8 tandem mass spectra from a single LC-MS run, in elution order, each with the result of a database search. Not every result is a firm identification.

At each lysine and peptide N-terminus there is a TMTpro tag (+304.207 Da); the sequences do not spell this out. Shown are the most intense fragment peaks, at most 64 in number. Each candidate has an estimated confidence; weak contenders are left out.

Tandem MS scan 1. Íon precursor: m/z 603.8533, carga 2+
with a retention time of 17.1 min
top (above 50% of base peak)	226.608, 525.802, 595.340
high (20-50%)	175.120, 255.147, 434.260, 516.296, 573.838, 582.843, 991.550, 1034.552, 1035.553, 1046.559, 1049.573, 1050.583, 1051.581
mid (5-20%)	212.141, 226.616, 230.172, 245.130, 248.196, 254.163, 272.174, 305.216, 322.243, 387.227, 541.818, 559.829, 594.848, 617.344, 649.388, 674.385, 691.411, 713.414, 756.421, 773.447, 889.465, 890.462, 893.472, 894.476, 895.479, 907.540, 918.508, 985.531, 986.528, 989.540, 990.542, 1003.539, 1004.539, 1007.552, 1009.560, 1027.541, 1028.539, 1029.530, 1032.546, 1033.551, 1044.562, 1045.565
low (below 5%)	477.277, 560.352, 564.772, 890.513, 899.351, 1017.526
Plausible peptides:
* ETRPFPR, 30%
Fragment assignments: 175.120 = y1+; 272.174 = y2+; 516.296 = y4+; 773.447 = y6+; 387.227 = y6++; 434.260 = b1+; 691.411 = b3+; 254.163 = y2-H2O+; 255.147 = y2-NH3+; 756.421 = y6-NH3+; 674.385 = b3-NH3+; 918.508 = b5-NH3+; 594.848 = prec-H2O++; 595.340 = prec-NH3++; 305.216 = tag ion

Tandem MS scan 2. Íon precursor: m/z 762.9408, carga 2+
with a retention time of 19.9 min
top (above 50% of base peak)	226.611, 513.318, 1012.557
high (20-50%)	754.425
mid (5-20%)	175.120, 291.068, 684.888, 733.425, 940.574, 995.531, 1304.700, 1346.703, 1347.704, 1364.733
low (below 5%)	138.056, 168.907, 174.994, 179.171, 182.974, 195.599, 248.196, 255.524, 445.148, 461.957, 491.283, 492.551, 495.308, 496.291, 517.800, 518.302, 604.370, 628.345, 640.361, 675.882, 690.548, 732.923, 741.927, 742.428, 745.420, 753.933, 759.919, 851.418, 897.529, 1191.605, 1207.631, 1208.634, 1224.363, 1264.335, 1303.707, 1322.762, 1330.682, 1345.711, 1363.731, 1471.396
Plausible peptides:
* GELHRDPLGAR, 95%
Cleavages seen: 6 of 10 | Species: Mus musculus | Order taken from the database: G1-E2, H4-R5, P7-G9
Fragment assignments: 175.120 = y1+; 513.318 = y5+; 628.345 = y6+; 517.800 = y9++; 491.283 = b2+; 604.370 = b3+; 897.529 = b5+; 1012.557 = b6+; 640.361 = b9++; 675.882 = b10++; 496.291 = y5-NH3+; 995.531 = b6-NH3+; 753.933 = prec-H2O++; 754.425 = prec-NH3++

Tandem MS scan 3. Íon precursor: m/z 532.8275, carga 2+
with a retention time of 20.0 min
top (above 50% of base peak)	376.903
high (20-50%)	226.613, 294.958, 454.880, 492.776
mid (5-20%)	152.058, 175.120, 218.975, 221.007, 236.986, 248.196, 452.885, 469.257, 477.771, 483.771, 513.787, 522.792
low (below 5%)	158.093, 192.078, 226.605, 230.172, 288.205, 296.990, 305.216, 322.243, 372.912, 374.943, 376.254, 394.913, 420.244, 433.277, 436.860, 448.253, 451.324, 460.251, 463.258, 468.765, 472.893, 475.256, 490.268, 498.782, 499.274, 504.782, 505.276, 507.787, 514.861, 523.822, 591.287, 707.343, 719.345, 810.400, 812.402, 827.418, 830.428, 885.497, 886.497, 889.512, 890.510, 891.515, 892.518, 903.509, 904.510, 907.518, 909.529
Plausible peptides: unassigned

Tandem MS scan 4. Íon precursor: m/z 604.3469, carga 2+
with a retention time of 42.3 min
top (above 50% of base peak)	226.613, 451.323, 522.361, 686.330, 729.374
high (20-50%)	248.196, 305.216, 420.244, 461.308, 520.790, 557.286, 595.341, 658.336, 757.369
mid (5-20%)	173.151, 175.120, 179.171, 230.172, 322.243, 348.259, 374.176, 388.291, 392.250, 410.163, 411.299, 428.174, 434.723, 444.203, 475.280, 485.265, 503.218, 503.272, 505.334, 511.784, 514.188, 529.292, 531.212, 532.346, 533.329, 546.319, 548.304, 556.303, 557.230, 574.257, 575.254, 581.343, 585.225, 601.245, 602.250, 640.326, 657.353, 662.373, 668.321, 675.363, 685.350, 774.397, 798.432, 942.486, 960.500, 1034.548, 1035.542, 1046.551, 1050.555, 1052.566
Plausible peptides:
* DLESRQR, 30%
Fragment assignments: 175.120 = y1+; 546.319 = y4+; 675.363 = y5+; 420.244 = b1+; 533.329 = b2+; 662.373 = b3+; 529.292 = y4-NH3+; 657.353 = y5-H2O+; 658.336 = y5-NH3+; 392.250 = a1+; 505.334 = a2+; 595.341 = prec-H2O++; 305.216 = tag ion

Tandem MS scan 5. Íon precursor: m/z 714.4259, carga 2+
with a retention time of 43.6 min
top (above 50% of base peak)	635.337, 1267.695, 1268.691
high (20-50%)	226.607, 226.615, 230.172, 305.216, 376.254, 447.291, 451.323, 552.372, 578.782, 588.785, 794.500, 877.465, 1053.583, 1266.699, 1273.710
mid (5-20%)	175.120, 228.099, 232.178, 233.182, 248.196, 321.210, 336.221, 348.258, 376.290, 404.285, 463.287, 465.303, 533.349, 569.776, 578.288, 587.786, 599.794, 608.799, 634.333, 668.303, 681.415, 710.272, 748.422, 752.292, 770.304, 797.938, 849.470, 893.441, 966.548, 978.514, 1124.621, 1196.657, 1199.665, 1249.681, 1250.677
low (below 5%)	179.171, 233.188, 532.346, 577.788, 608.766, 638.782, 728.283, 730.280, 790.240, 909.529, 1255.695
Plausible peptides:
* ASGNLETK, 40%
* ASGNIETK, 40%
These differ only by I and L, which have the same mass.
Fragment assignments under the best match: 451.323 = y1+; 552.372 = y2+; 681.415 = y3+; 794.500 = y4+; 376.254 = b1+; 463.287 = b2+; 348.258 = a1+; 305.216 = tag ion

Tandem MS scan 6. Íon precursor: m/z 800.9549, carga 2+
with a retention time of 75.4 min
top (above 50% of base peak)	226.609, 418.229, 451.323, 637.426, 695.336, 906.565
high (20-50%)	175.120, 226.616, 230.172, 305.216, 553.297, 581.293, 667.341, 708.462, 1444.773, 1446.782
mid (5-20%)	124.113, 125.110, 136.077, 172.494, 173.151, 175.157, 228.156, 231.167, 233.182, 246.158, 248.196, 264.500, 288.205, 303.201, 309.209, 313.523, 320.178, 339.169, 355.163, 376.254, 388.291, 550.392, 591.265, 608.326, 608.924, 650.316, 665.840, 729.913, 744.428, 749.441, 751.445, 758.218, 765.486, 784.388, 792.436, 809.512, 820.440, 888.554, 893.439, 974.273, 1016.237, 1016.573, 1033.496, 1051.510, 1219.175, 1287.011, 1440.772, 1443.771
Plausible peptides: no peptide assigned

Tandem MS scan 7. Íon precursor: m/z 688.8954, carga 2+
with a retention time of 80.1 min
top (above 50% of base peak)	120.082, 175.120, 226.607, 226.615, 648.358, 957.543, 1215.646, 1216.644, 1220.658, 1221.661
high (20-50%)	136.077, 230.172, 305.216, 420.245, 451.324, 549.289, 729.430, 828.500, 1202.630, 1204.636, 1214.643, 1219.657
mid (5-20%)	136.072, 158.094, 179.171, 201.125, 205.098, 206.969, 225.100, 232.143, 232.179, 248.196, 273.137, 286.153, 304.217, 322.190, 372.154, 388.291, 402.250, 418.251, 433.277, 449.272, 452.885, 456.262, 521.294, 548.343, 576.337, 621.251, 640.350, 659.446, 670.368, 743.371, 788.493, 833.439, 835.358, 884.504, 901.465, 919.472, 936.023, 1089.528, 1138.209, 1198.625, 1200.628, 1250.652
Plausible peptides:
* DEVPSSLLGR, 85%
Cleavages seen: 6 of 9 | Species: Mus musculus | Order taken from the database: P4-S6
Fragment assignments: 175.120 = y1+; 232.143 = y2+; 729.430 = y7+; 828.500 = y8+; 957.543 = y9+; 420.245 = b1+; 549.289 = b2+; 648.358 = b3+; 919.472 = b6+; 158.094 = y1-NH3+; 901.465 = b6-H2O+; 521.294 = a2+; 305.216 = tag ion

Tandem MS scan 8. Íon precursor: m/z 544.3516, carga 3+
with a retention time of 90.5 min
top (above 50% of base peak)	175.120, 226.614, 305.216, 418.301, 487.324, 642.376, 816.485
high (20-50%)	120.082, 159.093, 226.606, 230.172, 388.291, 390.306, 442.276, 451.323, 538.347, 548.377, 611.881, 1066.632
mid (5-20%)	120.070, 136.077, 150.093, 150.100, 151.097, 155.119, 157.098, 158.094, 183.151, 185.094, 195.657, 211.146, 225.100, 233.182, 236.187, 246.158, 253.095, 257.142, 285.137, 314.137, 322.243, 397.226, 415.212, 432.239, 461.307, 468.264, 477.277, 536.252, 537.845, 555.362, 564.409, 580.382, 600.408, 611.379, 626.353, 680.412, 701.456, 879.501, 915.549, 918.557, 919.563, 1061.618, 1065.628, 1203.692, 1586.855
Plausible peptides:
* HIVWNLLK, 30%
Fragment assignments: 451.323 = y1+; 564.409 = y2+; 442.276 = b1+; 555.362 = b2+; 538.347 = prec-H2O+++; 159.093 = imm W; 305.216 = tag ion

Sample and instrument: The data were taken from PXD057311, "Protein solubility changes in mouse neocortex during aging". The sample was sourced from Mus musculus. Experimental condition: run type: fraction series; material: neocortex; fraction: basic pH fraction 54. The digestion used trypsin. Fragment spectra were generated by HCD and measured on Orbitrap Exploris 480.